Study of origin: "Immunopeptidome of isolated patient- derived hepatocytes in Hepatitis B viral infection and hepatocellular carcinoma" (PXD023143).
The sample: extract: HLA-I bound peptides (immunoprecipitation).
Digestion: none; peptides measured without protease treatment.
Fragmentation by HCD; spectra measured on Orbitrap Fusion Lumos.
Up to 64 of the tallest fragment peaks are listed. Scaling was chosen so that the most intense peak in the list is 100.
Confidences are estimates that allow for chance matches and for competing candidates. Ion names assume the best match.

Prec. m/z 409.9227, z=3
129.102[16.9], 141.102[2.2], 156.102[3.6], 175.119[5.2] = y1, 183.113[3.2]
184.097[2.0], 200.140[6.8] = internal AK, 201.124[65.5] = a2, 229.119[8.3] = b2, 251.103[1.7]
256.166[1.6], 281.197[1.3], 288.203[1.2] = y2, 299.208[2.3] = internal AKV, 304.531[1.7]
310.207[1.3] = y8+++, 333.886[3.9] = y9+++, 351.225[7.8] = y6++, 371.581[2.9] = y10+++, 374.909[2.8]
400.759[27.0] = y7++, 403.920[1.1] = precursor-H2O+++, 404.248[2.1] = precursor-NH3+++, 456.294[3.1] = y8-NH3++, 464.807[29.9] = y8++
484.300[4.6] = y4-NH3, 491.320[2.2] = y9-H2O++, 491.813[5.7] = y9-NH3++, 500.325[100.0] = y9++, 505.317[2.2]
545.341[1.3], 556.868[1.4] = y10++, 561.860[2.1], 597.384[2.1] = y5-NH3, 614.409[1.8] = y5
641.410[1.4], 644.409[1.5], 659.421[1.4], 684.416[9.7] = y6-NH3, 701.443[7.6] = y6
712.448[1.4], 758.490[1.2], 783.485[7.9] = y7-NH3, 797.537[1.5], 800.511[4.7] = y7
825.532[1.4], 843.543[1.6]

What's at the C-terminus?
It is arginine (R).

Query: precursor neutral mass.
M = (m/z − 1.00728) × 3 = 1226.746 Da.

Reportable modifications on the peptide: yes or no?
None.

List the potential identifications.
- DIAKVSIGRLR (99%)